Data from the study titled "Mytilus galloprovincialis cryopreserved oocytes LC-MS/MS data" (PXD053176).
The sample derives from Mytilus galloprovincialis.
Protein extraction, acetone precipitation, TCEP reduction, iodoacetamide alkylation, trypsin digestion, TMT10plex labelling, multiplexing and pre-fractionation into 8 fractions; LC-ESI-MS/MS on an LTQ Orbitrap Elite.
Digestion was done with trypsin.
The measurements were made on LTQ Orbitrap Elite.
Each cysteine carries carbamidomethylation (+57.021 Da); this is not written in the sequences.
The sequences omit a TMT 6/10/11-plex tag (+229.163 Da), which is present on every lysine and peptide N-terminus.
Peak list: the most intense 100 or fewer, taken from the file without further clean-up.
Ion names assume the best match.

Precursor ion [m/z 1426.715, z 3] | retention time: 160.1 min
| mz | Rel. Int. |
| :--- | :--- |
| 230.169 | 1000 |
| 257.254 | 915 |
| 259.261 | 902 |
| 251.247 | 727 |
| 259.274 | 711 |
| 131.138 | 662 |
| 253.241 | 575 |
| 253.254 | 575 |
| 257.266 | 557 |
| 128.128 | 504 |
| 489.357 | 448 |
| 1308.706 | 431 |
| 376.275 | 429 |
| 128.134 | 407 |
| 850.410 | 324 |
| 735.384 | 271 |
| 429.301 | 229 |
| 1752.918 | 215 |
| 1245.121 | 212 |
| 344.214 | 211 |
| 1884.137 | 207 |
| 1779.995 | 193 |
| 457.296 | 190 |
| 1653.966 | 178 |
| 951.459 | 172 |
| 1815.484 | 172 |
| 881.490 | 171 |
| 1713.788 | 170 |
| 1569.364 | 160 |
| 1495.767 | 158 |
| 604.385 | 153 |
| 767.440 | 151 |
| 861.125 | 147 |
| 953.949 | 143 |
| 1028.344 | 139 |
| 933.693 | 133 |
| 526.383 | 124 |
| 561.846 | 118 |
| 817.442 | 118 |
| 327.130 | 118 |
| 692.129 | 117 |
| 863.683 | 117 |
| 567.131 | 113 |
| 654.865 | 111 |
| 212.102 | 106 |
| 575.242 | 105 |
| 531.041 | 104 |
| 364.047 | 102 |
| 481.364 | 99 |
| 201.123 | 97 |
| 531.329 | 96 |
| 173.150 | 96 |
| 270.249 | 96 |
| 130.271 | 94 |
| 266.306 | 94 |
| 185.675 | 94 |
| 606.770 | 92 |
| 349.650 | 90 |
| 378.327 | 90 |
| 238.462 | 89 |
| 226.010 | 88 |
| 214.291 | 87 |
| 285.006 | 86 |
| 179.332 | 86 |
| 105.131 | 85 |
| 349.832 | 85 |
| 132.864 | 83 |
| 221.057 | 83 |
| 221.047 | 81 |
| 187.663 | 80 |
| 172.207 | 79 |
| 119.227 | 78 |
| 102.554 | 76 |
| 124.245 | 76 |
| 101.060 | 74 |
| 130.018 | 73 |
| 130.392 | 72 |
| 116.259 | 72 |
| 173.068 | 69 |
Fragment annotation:
y1 +K: 376.275
y2 +I: 489.357
y3 +D: 604.385
y4 +Y: 767.440
y5 +N: 881.490
b1 +N: 344.214
b2 +L: 457.296
b4 +YD: 735.384
b5 +D: 850.410
b6 +T: 951.459
b7 +K: 1308.706
b7++: 654.865
a2: 429.301
int. DPN: 327.130
tag ion: 230.169
reporter ion: 128.128
reporter ion: 128.134
reporter ion: 131.138
Call: NLYDDTKPINTELTVDPNDGSLDFNM(+15.99)NYDIK
Probability correct: 0.90
Next best: none found
PTMs: oxidation on M26; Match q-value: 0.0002; Measured neutral mass: 4277.123 Da; Order not fixed by the main ion series: Y3-D4, P8-M26